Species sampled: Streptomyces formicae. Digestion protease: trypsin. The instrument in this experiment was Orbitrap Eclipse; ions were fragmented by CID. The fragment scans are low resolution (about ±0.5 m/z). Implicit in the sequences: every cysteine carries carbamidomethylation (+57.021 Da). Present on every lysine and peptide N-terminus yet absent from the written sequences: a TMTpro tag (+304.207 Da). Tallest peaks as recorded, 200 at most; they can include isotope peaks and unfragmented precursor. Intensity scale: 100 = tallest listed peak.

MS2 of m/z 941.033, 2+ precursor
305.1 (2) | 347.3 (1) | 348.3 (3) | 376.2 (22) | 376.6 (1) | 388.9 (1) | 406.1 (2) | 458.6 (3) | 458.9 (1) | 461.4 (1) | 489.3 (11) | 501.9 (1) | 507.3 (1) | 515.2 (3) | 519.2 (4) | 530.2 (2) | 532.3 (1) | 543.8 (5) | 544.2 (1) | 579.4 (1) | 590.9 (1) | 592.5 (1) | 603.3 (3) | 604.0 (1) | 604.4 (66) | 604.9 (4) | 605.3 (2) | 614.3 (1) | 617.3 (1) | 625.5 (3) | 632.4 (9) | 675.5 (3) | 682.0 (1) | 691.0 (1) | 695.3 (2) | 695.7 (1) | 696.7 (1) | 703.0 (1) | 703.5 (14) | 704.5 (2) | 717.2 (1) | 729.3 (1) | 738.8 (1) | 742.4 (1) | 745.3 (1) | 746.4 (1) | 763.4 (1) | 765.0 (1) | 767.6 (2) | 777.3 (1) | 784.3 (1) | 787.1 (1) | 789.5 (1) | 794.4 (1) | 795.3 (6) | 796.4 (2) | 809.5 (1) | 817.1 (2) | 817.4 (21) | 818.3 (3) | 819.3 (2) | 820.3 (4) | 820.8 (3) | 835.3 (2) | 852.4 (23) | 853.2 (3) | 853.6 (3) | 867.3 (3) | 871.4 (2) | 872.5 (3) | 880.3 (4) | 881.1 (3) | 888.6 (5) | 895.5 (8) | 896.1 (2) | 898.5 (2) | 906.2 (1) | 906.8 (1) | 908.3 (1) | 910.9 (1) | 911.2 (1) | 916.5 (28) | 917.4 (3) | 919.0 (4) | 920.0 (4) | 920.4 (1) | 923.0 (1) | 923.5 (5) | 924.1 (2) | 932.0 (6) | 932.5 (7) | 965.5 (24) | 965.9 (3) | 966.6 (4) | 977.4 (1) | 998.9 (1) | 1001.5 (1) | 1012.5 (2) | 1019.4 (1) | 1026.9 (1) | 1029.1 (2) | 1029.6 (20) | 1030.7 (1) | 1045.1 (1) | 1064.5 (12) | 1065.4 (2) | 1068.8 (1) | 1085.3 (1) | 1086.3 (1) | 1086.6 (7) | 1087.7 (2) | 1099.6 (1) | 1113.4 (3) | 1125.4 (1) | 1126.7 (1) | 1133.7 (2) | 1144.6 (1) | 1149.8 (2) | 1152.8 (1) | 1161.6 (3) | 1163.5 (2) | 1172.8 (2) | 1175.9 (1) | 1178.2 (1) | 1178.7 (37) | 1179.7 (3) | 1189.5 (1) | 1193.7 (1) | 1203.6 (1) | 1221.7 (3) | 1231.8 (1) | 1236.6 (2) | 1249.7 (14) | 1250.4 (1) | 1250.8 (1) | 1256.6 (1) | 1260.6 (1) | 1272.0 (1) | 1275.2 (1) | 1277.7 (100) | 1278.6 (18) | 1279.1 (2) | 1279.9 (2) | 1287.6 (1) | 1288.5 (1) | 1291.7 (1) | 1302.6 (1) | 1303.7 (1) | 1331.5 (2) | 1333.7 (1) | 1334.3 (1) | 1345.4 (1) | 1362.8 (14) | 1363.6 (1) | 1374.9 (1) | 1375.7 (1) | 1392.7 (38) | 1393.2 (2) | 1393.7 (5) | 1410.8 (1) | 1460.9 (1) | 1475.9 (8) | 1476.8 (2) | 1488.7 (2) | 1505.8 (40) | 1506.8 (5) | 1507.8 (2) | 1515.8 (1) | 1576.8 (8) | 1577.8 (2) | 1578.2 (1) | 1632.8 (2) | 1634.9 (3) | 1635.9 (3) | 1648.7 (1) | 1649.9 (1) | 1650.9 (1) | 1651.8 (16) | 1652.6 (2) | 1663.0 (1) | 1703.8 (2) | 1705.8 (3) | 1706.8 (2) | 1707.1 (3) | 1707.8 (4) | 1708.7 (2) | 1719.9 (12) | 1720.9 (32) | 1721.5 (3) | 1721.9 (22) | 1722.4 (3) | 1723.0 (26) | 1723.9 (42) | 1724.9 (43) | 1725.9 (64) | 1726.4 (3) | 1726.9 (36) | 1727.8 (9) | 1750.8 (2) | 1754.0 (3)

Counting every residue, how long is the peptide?
14 residues long.

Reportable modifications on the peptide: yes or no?
No.

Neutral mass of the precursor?
First m/z − 1.00728, then × 2: 1880.051 Da.

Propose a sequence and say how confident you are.
ALDVNVLGYLLCAR - 99%

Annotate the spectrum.
a(1) (348.3) | b(1) (376.2) | b(2) (489.3) | y(4) (519.2) | b(3) (604.4) | y(5) (632.4) | a(4) (675.5) | b(4) (703.5) | b(4) isotope (704.5) | y(6) (795.3) | y(6) isotope (796.4) | b(5) (817.4) | b(5) isotope (818.3) | y(7) (852.4) | a(6) (888.6) | b(6)-H2O (898.5) | b(6) (916.5) | b(6) isotope (917.4) | y(8) (965.5) | b(7) (1029.6) | b(7) isotope (1030.7) | y(9) (1064.5) | y(9) isotope (1065.4) | b(8) (1086.6) | b(8) isotope (1087.7) | y(10)-NH3 (1161.6) | y(10) (1178.7) | y(10) isotope (1179.7) | a(9) (1221.7) | b(9) (1249.7) | y(11) (1277.7) | y(11) isotope (1278.6) | b(10) (1362.8) | b(10) isotope (1363.6) | y(12) (1392.7) | b(11) (1475.9) | b(11) isotope (1476.8) | y(13) (1505.8) | y(13) isotope (1506.8) | b(12) (1635.9)

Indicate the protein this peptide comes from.
Short-chain dehydrogenase/reductase SDR (KY5_7299, A0A291QLA5), residues 110 to 123.

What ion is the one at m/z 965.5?
m/z: 965.5 | Ion: y(8) | Description: the last 8 residues (LGYLLCAR), charge 1+

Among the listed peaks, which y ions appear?
y4, y5, y6, y7, y8, y9, y10, y11, y12 and y13.

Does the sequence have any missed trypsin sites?
No missed cleavages.